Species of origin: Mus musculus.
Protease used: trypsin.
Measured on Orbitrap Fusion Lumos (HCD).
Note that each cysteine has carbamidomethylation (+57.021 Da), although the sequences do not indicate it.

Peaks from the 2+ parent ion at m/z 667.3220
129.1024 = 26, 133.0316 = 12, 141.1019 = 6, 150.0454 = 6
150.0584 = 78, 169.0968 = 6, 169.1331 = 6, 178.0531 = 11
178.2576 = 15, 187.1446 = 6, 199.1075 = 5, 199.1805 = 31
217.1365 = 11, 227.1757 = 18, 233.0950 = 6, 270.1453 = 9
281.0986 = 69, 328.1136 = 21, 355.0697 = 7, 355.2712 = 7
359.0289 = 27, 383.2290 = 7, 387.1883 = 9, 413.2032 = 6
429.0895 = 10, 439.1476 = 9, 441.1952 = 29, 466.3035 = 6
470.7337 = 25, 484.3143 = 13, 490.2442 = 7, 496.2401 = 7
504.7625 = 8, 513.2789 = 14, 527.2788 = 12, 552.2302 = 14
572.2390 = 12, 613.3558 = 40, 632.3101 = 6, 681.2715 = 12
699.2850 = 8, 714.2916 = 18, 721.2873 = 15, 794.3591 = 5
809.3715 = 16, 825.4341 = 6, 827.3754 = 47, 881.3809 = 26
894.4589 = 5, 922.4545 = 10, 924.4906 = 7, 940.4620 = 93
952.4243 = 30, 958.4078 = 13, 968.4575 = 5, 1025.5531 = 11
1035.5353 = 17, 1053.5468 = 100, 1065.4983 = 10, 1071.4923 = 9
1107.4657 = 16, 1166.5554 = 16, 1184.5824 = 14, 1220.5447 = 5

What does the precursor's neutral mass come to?
1332.629 Da, obtained as 2 × (m/z − 1.00728).

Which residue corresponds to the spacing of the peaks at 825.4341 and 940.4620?
With a residue mass of 115.0269, aspartate (D) matches the gap of 115.0279.

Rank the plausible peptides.
LLKEEPDDLMM
Certainty: 0.99

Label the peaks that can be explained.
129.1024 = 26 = unassigned, 133.0316 = 12 = unassigned, 141.1019 = 6 = unassigned, 150.0454 = 6 = unassigned
150.0584 = 78 = y1, 169.0968 = 6 = unassigned, 169.1331 = 6 = unassigned, 178.0531 = 11 = unassigned
178.2576 = 15 = unassigned, 187.1446 = 6 = unassigned, 199.1075 = 5 = unassigned, 199.1805 = 31 = a2
217.1365 = 11 = unassigned, 227.1757 = 18 = b2, 233.0950 = 6 = unassigned, 270.1453 = 9 = unassigned
281.0986 = 69 = y2, 328.1136 = 21 = internal PDD, 355.0697 = 7 = unassigned, 355.2712 = 7 = b3
359.0289 = 27 = unassigned, 383.2290 = 7 = unassigned, 387.1883 = 9 = internal KEE, 413.2032 = 6 = unassigned
429.0895 = 10 = unassigned, 439.1476 = 9 = unassigned, 441.1952 = 29 = internal PDDL, 466.3035 = 6 = b4-H2O
470.7337 = 25 = b8²⁺, 484.3143 = 13 = b4, 490.2442 = 7 = unassigned, 496.2401 = 7 = unassigned
504.7625 = 8 = unassigned, 513.2789 = 14 = unassigned, 527.2788 = 12 = b9²⁺, 552.2302 = 14 = unassigned
572.2390 = 12 = internal PDDLM, 613.3558 = 40 = b5, 632.3101 = 6 = unassigned, 681.2715 = 12 = unassigned
699.2850 = 8 = unassigned, 714.2916 = 18 = unassigned, 721.2873 = 15 = y6, 794.3591 = 5 = unassigned
809.3715 = 16 = unassigned, 825.4341 = 6 = b7, 827.3754 = 47 = unassigned, 881.3809 = 26 = unassigned
894.4589 = 5 = unassigned, 922.4545 = 10 = b8-H2O, 924.4906 = 7 = unassigned, 940.4620 = 93 = b8
952.4243 = 30 = unassigned, 958.4078 = 13 = unassigned, 968.4575 = 5 = unassigned, 1025.5531 = 11 = a9
1035.5353 = 17 = b9-H2O, 1053.5468 = 100 = b9, 1065.4983 = 10 = unassigned, 1071.4923 = 9 = unassigned
1107.4657 = 16 = y9, 1166.5554 = 16 = unassigned, 1184.5824 = 14 = b10, 1220.5447 = 5 = y10

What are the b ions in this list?
b2, b3, b4, b5, b7, b8, b9 and b10.

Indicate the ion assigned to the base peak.
Identity of m/z 1053.5468: b9 - the first 9 residues (LLKEEPDDL), charge 1+.